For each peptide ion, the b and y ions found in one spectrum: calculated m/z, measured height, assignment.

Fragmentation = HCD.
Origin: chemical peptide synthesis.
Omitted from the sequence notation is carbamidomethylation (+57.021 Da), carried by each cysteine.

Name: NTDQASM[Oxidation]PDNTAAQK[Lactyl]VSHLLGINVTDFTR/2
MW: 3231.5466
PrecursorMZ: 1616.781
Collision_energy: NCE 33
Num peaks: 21
175.119 43 y1
216.098 14 b2
423.235 92 y3
459.183 12 b4
530.221 16 b5
538.262 13 y4
639.310 40 y5
738.378 18 y6
764.288 18 b7
852.421 100 y7
965.505 27 y8
1022.527 100 y9
1129.100 19 y20^2
1135.611 92 y10
1235.140 30 y22^2
1248.695 72 y11
1385.754 46 y12
1472.786 84 y13
1571.854 39 y14
1771.970 31 y15
1971.066 18 y17

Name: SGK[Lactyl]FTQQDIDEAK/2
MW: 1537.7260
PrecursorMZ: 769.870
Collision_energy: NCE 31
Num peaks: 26
145.061 4 b2
147.113 10 y1
218.150 16 y2
345.177 100 b3
347.193 8 y3
462.219 21 y4
473.727 1 y8^2
492.245 8 b4
524.251 1 y9^2
575.304 19 y5
593.293 3 b5
597.786 1 y10^2
661.299 1 b11^2
690.330 15 y6
697.844 1 y11^2
721.352 3 b6
726.354 3 y12^2
818.389 12 y7
849.410 1 b7
946.448 13 y8
964.437 2 b8
1047.495 42 y9
1077.521 1 b9
1192.548 1 b10
1194.564 27 y10
1394.680 1 y11

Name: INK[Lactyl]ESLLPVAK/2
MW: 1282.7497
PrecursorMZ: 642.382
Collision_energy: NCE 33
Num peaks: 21
147.113 25 y1
218.150 22 y2
228.134 16 b2
317.218 3 y3
379.208 1 b6^2
414.271 100 y4
428.250 24 b3
484.277 1 b8^2
527.355 14 y5
528.819 7 y9^2
533.811 2 b9^2
557.293 2 b4
585.840 3 y10^2
640.439 8 y6
644.325 2 b5
727.471 42 y7
757.409 5 b6
856.514 43 y8
1056.630 25 y9
1066.614 6 b9
1170.673 7 y10

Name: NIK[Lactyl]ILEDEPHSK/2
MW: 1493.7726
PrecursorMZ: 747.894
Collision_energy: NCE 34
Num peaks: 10
147.113 47 y1
228.134 23 b2
234.145 25 y2
428.250 100 b3
468.257 84 y4
597.299 18 y5
841.369 36 y7
954.453 94 y8
1067.537 56 y9
1267.653 57 y10

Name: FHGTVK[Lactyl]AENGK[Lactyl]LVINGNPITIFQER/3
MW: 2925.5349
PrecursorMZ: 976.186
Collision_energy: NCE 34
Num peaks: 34
175.119 26 y1
285.135 14 b2
304.162 6 y2
342.156 4 b3
432.220 11 y3
443.204 5 b4
502.282 5 y8^2
542.272 10 b5
559.304 2 y9^2
579.289 41 y4
657.328 13 b11^2
692.373 17 y5
713.870 9 b12^2
742.388 18 b6
763.404 4 b13^2
793.420 43 y6
813.425 15 b7
906.504 12 y7
907.512 6 y15^2
942.468 13 b8
1003.557 100 y8
1056.511 9 b9
1113.532 24 b10
1117.600 14 y9
1174.621 48 y10
1174.634 48 b21^2
1288.664 59 y11
1313.648 29 b11
1401.749 42 y12
1426.733 20 b12
1500.817 14 y13
1525.801 14 b13
1613.901 5 y14
1638.885 3 b14

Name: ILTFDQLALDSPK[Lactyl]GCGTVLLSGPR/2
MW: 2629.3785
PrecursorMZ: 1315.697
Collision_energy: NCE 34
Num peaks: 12
175.119 38 y1
227.175 46 b2
272.172 32 y2
328.223 39 b3
329.193 70 y3
416.225 100 y4
529.309 59 y5
642.393 70 y6
718.377 53 b6
741.462 27 y7
899.531 41 y9
1116.583 28 y11

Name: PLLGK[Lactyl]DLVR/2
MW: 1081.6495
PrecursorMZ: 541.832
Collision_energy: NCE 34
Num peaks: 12
175.119 20 y1
211.144 46 b2
274.187 2 y2
324.228 6 b3
351.711 1 y5^2
387.271 12 y3
436.764 2 y7^2
502.298 5 y4
702.414 6 y5
759.436 61 y6
872.520 100 y7
985.604 36 y8